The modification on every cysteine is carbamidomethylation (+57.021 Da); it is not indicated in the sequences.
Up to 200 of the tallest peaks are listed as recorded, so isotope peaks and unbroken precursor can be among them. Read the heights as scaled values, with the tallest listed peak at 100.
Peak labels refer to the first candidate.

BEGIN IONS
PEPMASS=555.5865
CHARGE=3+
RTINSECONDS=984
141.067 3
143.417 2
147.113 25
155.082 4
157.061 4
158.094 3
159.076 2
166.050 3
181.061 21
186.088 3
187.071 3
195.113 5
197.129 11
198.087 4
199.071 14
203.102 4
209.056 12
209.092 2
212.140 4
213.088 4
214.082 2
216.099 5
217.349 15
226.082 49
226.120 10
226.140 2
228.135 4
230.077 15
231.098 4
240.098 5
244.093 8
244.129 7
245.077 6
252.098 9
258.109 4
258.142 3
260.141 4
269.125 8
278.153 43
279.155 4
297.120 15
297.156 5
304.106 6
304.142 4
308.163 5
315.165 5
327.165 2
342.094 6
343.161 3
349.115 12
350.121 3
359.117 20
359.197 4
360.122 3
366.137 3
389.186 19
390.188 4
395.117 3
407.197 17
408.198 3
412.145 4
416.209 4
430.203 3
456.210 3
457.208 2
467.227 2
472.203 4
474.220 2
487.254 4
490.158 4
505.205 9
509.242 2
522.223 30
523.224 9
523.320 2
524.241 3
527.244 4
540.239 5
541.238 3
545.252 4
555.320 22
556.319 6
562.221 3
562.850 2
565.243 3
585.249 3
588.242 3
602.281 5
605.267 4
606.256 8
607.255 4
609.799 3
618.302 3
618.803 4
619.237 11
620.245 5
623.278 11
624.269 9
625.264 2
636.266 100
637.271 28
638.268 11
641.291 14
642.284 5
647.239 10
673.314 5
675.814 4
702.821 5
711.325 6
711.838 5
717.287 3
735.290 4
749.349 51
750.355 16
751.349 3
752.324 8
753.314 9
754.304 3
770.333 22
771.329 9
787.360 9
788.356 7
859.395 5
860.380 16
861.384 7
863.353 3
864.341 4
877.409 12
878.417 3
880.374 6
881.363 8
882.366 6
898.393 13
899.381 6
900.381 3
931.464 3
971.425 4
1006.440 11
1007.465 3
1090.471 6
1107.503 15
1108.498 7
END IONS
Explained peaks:
636.266,y(5)
749.349,y(6)
226.082,b(2)-H2O
278.153,y(2)
522.223,y(4)
637.271,y(5) M+1
147.113,y(1)
770.333,b(7)-H2O
389.186,y(3)-H2O
407.197,y(3)
860.380,y(7)-NH3
750.355,y(6) M+1
230.077,ND internal
297.120,b(3)-H2O
1107.503,y(9)
641.291,b(6)-H2O
898.393,b(8)-H2O
877.409,y(7)
619.237,y(5)-NH3
638.268,y(5) M+2
523.224,y(4) M+1
244.093,b(2)
1108.498,y(9) M+1
861.384,y(7)-NH3 M+1
244.129,DK internal
1090.471,y(9)-NH3
899.381,b(8)-NH3
245.077,DE internal
859.395,y(7)-H2O
216.099,a(2)
240.098,EQ-H2O internal
702.821,y(12)-NH3²⁺
620.245,y(5)-NH3 M+1
540.239,b(5)-H2O
315.165,ADK internal
279.155,y(2) M+1
231.098,TE internal
545.252,y(9)-H2O²⁺
203.102,TE-CO internal
258.109,EQ internal
675.814,y(11)²⁺
260.141,y(2)-H2O
490.158,NDEM internal
390.188,y(3)-H2O M+1
472.203,INDE internal
228.135,IN internal
412.145,b(4)-H2O
618.803,y(10)²⁺ M+1
487.254,KTEQ internal
213.088,TE-H2O internal
878.417,y(7) M+1
618.302,y(10)²⁺
186.088,NA internal
430.203,y(7)-H2O²⁺
900.381,b(8)-NH3 M+1
541.238,b(5)-H2O M+1
158.094,NA-CO internal
408.198,y(3) M+1
343.161,IND internal
187.071,AD internal
474.220,DKTE internal
159.076,AD-CO internal
Possible identities:
1. ENADKTEQINDEMK | very strong, 99%
PTMs: none; Theoretical neutral mass: 1663.7359 Da; Intensity explained: 60%; Bonds covered: 11 of 13; From protein: Secretogranin-2 (SCG2, P20616); Precursor neutral mass: 1663.738 Da; Order taken from the database: E1-N2, T6-E7

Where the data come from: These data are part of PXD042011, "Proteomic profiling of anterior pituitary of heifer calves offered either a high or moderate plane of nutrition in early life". organism=Bos taurus. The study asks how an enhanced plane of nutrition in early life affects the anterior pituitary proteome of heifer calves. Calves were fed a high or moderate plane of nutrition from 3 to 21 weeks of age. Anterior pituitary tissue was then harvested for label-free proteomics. Sample conditions: material: anterior pituitary; time: 21 weeks of age. Digestion was done with trypsin. How were the spectra acquired? On Q Exactive HF, using HCD.